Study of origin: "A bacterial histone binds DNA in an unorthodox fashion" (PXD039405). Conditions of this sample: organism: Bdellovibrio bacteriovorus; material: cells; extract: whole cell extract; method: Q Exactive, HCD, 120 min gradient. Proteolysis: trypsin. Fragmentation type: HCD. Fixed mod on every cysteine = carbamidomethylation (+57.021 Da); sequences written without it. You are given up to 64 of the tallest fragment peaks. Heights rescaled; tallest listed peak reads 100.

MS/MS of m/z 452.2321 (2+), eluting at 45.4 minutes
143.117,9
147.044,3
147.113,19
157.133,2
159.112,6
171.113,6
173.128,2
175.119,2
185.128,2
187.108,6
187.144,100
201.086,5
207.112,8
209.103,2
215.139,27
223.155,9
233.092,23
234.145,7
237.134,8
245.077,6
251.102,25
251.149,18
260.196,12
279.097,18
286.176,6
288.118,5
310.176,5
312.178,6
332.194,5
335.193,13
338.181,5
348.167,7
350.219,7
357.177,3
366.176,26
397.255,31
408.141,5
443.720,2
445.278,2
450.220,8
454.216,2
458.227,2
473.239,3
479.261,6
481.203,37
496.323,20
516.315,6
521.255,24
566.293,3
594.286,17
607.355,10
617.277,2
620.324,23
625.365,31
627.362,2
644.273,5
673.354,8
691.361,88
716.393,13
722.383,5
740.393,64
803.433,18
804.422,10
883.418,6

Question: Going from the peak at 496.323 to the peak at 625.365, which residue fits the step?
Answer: Here the gap is 129.042, a match for glutamate (E) with its residue mass of 129.043.

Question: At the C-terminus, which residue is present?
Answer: Lysine, K.

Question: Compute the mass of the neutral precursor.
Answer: The neutral mass is 902.450 Da, from (m/z − 1.00728) × 2.

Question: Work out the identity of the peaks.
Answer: 147.113: y1; 251.102: a2; 260.196: y2; 279.097: b2; 348.167: internal EVH-H2O; 350.219: internal VHL; 366.176: internal EVH; 397.255: y3; 408.141: b3; 443.720: p-NH3++; 479.261: internal EVHL; 481.203: internal DEVH; 496.323: y4; 607.355: y5-H2O; 625.365: y5; 644.273: b5; 722.383: y6-H2O; 740.393: y6

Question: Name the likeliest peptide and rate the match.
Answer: YDEVHLK (confidence 0.99)
Apparently also in the isolation window: VSAEALGQK, 2+, precursor 451.75. Ions: 187.108: b2; 332.194: y3; 445.278: y4; 458.227: b5; 516.315: y5; 716.393: y7